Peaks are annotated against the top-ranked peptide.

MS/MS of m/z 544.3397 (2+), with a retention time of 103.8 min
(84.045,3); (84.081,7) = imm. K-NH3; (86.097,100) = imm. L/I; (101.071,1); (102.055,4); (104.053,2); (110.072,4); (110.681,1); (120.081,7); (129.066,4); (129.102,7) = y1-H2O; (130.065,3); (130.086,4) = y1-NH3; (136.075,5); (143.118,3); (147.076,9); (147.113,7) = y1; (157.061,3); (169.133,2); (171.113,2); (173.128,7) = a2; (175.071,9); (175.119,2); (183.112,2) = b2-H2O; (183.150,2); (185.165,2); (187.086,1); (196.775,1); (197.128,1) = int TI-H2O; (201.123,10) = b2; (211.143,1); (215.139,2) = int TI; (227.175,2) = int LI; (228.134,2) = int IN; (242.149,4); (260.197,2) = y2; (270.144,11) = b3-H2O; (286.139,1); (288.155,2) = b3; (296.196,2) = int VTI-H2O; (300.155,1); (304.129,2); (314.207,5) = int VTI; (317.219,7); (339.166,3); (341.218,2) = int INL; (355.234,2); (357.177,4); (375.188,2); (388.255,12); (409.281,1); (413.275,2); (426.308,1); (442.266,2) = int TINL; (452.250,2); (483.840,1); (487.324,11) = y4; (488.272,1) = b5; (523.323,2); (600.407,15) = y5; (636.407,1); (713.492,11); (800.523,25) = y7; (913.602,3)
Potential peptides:
#1 TVSVTINLIK, probability 60%
#2 TVVSTINLIK, probability 15%
Precursor neutral mass: 1086.665 Da

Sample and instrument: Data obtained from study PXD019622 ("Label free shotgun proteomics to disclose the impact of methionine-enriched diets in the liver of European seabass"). Origin (species): Dicentrarchus labrax. Sample conditions: material: liver; time: 85 days of feeding. Peptides were generated by digestion with trypsin. Spectra from Q Exactive.